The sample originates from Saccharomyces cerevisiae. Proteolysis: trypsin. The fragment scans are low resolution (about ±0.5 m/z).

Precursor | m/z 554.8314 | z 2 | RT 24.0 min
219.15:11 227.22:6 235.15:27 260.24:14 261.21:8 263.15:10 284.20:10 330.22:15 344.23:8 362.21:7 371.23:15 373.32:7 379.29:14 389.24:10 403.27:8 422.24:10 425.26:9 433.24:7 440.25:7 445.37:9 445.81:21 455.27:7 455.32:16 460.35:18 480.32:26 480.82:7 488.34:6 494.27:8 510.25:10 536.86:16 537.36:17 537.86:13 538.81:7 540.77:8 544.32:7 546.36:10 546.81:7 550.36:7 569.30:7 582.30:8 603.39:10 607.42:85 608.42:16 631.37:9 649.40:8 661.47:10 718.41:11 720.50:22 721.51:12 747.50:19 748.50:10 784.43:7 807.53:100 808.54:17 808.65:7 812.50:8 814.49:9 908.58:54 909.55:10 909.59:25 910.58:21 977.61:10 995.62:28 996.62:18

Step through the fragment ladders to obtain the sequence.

With a charge of 2+, the precursor at m/z 554.8314 amounts to 1107.648 Da as a neutral molecule.

y series, read from the C-terminus, starting from water plus a proton (19.018):
y2 260.24: +241.22 = a mass that would fit K/Q + L/I
y3 373.32: +113.08 = L/I
y4 460.35: +87.03 = S
y5 607.42: +147.07 = F
y6 720.50: +113.08 = L/I
y7 807.53: +87.03 = S
y8 908.58: +101.05 = T
y9 995.62: +87.04 = S
What remains between the final y ion and the whole peptide (MH+)? 113.04 = L/I

b series, read from the N-terminus, starting from a proton (1.007):
b 389.24: +388.23 = a gap, not read here
b 649.40: +260.16 = a mass that would fit E + M, or F + L/I, or L/I + M(+15.99), or P + Y

From these steps alone: LSTSLFSL[gap 241.22]. L = Leu or Ile.

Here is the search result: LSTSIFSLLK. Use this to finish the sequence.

241.22 = LK (calculated 241.179)
Peptide mass: 1107.654 Da (calculated).

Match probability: 99%
Labelled peaks:
  260.24 y2
  373.32 y3
  460.35 y4
  607.42 y5
  720.50 y6
  807.53 y7
  908.58 y8
  995.62 y9
  389.24 b4
  649.40 b6
  977.61 y9-H2O
  284.20 b3-H2O
  371.23 b4-H2O
  631.37 b6-H2O
  718.41 b7-H2O
  608.42 y5 13C
  721.51 y6 13C
  808.54 y7 13C
  909.55 y8 13C
  996.62 y9 13C